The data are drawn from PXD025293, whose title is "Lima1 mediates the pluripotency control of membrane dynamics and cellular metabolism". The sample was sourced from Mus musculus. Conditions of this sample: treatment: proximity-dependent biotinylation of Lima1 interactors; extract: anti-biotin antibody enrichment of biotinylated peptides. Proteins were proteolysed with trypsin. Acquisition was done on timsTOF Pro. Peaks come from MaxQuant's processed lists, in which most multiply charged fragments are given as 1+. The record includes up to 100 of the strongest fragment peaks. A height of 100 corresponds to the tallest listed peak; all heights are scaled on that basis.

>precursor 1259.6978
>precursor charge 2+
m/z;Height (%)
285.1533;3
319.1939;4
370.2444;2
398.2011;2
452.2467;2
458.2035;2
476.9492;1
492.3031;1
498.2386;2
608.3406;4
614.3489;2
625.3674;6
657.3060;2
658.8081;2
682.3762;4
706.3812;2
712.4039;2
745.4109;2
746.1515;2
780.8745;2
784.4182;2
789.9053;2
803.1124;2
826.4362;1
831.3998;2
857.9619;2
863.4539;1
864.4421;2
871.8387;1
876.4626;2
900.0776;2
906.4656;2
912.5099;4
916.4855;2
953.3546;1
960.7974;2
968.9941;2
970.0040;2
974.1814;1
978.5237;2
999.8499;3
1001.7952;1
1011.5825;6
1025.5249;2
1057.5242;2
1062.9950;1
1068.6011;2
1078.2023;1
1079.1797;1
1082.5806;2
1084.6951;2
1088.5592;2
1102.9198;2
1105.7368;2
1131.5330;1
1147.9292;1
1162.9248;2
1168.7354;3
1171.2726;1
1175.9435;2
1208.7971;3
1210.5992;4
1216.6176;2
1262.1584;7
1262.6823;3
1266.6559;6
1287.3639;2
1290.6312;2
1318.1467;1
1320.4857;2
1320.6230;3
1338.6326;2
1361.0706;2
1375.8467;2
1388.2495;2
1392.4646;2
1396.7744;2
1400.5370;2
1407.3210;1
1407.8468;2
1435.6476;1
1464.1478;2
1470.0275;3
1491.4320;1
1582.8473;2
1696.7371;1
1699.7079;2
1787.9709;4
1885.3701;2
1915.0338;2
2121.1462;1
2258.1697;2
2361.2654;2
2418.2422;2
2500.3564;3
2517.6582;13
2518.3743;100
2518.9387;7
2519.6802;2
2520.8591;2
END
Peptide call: GNIINISSLVGAIGQSQALTYVATK (0.90)
Modifications: none
Molecular formula: C111H188N30O36
Theoretical neutral mass: 2517.3803 Da
Precursor mass error: +0.3 ppm
Cleavages seen: 10 of 24
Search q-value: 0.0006
Observed mass: 2517.381 Da
Peak labels: 285.1533 (b3); 319.1939 (y3); 608.3406 (b6-NH3); 625.3674 (b6); 682.3762 (y6); 712.4039 (b7); 745.4109 (y15-H2O 2+); 912.5099 (b9); 1011.5825 (b10); 1068.6011 (b11); 1266.6559 (y12); 2121.1462 (y21); 2518.3743 (precursor)